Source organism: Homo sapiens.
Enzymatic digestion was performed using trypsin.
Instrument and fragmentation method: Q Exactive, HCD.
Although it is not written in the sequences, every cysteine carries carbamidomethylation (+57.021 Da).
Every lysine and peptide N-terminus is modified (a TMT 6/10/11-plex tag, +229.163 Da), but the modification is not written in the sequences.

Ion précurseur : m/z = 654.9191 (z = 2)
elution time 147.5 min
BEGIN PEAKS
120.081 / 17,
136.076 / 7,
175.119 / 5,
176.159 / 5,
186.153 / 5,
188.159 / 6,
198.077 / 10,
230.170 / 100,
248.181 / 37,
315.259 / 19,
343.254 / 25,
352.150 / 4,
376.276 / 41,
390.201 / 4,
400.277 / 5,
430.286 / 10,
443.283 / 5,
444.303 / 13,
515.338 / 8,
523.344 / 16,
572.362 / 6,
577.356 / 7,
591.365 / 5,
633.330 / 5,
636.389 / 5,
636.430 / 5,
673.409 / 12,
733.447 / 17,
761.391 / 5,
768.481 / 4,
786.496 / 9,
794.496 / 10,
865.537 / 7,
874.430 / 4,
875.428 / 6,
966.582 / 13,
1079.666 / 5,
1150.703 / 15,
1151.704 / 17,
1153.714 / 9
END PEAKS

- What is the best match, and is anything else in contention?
  LTAGTLFK
How sure: 99%

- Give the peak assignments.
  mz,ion
230.170,cleaved tag
376.276,y1
343.254,b1
315.259,a1
120.081,imm(F)
523.344,y2
444.303,b2
966.582,y7
673.409,b5
794.496,y5
786.496,b6
515.338,b3
865.537,y6
572.362,b4
636.430,y3
768.481,b6-H2O

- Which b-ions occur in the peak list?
  b1, b2, b3, b4, b5 and b6.

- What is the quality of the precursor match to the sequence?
  That is an error of +1.4 ppm, since the calculated m/z is 654.9182.

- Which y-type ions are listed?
  y1, y2, y3, y5, y6 and y7.